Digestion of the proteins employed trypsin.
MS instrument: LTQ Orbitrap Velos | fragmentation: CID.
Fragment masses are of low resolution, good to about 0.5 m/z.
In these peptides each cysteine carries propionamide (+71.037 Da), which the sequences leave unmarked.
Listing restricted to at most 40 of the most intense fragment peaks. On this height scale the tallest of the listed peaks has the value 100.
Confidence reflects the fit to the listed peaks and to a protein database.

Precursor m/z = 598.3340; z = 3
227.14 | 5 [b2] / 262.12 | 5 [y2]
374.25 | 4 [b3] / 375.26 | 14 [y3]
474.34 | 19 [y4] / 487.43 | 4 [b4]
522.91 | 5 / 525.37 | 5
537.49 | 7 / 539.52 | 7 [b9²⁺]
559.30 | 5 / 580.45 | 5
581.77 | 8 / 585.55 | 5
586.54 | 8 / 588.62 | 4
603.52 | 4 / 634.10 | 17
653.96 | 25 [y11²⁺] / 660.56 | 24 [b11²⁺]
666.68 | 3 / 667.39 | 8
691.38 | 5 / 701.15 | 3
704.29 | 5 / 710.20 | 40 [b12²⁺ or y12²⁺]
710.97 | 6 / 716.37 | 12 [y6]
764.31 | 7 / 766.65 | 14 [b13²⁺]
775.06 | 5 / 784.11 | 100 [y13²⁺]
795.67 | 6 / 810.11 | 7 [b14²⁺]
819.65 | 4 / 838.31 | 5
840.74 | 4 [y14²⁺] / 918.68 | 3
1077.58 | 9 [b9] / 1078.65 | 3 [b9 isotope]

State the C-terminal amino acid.
It is arginine (R).

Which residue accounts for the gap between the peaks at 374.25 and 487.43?
Subtraction gives 113.18, which matches the residue mass of leucine or isoleucine (L/I) (113.08).

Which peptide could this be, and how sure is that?
LLFITDKDMLEVLSR
Probability: 99%

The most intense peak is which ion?
Assignment for m/z 784.11: y13²⁺, i.e. the last 13 residues (FITDKDMLEVLSR), charge 2+.

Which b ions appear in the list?
b2, b3, b4, b9, b11, b13 and b14.